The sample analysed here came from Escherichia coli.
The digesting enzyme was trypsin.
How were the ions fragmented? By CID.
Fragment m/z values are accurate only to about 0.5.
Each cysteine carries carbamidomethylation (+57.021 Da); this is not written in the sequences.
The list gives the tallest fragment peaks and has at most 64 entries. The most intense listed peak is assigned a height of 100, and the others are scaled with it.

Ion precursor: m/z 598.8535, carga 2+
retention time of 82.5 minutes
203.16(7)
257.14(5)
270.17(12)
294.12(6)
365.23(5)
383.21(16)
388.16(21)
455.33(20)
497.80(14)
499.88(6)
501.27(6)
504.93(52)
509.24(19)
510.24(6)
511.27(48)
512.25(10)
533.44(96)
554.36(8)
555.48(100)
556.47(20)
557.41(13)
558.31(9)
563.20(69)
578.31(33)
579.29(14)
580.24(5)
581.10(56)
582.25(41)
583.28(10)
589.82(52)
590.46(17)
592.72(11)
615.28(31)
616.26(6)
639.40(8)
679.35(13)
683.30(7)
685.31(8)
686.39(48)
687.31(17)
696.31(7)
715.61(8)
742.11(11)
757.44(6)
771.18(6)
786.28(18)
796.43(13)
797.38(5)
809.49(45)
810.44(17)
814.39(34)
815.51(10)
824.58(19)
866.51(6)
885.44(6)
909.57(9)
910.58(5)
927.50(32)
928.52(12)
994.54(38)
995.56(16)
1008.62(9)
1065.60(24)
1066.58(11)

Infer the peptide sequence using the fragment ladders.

The uncharged mass of the precursor at m/z 598.8535 (2+) is 1195.692 Da.

y ions read from the C-terminal end; the starting point is water plus a proton (19.018):
y2 203.16: +184.14 = a gap consistent with A + L/I, or P + S
y4 388.16: +185.00 = a gap consistent with A + N, or G + K/Q
y5 501.27: +113.11 = L/I
y6 558.31: +57.04 = G
y7 615.28: +56.97 = G
y8 686.39: +71.11 = A
y9 757.44: +71.05 = A
y10 814.39: +56.95 = G
y11 927.50: +113.11 = L/I
Step from the last y ion to MH+: 269.20 = a gap consistent with L/I + R

b series, N-terminal residue first, counted from a proton (1.007):
b? 270.17: +269.16 = a gap consistent with L/I + R
b? 383.21: +113.04 = L/I
b? 511.27: +128.06 = a gap consistent with K/Q, or A + G
b? 639.40: +128.13 = a gap consistent with K/Q, or A + G
b? 696.31: +56.91 = G
b? 809.49: +113.18 = L/I
b? 866.51: +57.02 = G
b? 994.54: +128.03 = K/Q
b? 1065.60: +71.06 = A
Gap from the last b ion to MH+ - H2O: 113.09 = L/I

Result: <269.16>LGAAGGLG(K/Q)AL, incomplete where a mass is shown. Any L could be I.

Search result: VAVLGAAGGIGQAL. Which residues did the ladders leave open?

Gap 269.16 -> VAV (269.174)
The whole peptide comes to 1195.692 Da, against 1195.692 measured.

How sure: almost certain
Fragment ions: 203.16 -> y2; 270.17 -> b3; 365.23 -> b4-H2O; 383.21 -> b4; 388.16 -> y4; 501.27 -> y5; 511.27 -> b6; 512.25 -> b6 13C; 554.36 -> a7; 558.31 -> y6; 589.82 -> precursor-H2O^2; 615.28 -> y7; 616.26 -> y7 13C; 639.40 -> b8; 686.39 -> y8; 687.31 -> y8 13C; 696.31 -> b9; 757.44 -> y9; 796.43 -> y10-H2O; 809.49 -> b10; 810.44 -> b10 13C; 814.39 -> y10; 815.51 -> y10 13C; 866.51 -> b11; 927.50 -> y11; 928.52 -> y11 13C; 994.54 -> b12; 995.56 -> b12 13C; 1065.60 -> b13; 1066.58 -> b13 13C